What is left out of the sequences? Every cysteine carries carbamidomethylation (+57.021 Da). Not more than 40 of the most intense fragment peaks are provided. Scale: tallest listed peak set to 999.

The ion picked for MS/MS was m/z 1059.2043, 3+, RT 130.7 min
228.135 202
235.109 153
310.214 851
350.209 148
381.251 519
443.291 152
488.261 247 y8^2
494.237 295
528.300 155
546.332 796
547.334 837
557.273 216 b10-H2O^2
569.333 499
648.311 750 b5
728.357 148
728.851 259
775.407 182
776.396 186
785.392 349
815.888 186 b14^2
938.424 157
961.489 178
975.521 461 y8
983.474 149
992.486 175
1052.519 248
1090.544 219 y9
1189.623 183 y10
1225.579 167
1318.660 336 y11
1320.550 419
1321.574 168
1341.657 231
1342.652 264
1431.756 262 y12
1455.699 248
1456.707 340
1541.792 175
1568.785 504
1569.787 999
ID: RDNYVPEVSALEQELIEVDPETKEMLK at M+1
Est. probability: 80%
Lower-ranked matches: RDNYVPEVSALEQ(+0.98)ELIEVDPETKEMLK (5%)
Either deamidation, or the instrument picked a heavier isotope.
Protein: Small ribosomal subunit protein eS17 (NEMVEDRAFT_v1g192160, A7SPQ4); Precursor neutral mass: 3174.591 Da (M+1 peak)

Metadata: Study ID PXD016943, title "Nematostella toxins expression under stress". Material from Nematostella vectensis was analysed. The sample: material: whole polyps (3 females pooled); strain: North Carolina population; treatment: control (20 °C, normal conditions). The enzyme used for digestion was trypsin. Instrument: Q Exactive (fragmentation by HCD).